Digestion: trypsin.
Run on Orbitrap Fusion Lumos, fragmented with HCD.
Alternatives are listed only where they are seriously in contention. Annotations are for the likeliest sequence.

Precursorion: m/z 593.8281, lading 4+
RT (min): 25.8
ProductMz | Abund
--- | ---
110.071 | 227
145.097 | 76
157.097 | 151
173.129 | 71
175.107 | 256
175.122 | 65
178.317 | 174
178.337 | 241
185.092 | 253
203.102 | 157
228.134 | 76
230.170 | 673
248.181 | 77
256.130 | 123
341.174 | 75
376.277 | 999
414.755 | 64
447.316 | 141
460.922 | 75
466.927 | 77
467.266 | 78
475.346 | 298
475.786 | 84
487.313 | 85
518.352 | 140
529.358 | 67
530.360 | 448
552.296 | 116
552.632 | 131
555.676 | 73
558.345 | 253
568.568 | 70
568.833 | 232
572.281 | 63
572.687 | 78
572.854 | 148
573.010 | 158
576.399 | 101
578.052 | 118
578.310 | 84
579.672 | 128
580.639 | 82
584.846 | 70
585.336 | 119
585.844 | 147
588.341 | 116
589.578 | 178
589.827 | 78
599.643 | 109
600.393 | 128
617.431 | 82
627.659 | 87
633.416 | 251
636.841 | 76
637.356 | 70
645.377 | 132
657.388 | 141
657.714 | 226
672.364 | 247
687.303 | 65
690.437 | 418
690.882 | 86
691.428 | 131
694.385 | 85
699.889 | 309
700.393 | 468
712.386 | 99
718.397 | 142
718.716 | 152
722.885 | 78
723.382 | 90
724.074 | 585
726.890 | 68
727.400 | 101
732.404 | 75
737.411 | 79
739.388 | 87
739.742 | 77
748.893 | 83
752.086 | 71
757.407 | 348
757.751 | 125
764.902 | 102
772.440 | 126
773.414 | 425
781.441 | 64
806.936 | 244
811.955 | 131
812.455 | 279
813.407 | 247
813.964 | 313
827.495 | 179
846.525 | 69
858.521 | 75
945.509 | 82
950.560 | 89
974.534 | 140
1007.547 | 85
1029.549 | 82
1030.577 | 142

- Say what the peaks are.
  376.28 is y1 +K(+229.16); 475.35 is y2 +V; 576.40 is y3 +T; 633.42 is y4 +G; 690.44 is y5 +G; 827.50 is y6 +H; 699.89 is y11^2; 466.93 is y11^3; 757.41 is y12^2 +D; 806.94 is y13^2 +V; 700.39 is y15^3 +EK(+229.16); 724.07 is y16^3 +A; 757.75 is y17^3 +T; 568.57 is y17^4; 203.10 is b2 +TT; 974.53 is b7; 773.41 is b12^2; 580.64 is b14^3 +HG; 599.64 is b15^3 +G; 690.88 is y11-18^2; 748.89 is y12-17^2; 185.09 is b2-18; 256.13 is b3-18; 764.90 is b12-17^2; 175.11 is a2; 589.58 is precursor-17^4; 487.31 is int(EK(+229.16)); 558.35 is int(AEK(+229.16)); 110.07 is imm(H); 230.17 is whole tag; 589.83 is precursor-17^4 isotope

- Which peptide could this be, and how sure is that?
  1) TTAEK(+229.16)VDSVRNDHGGTVK(+229.16) (secure)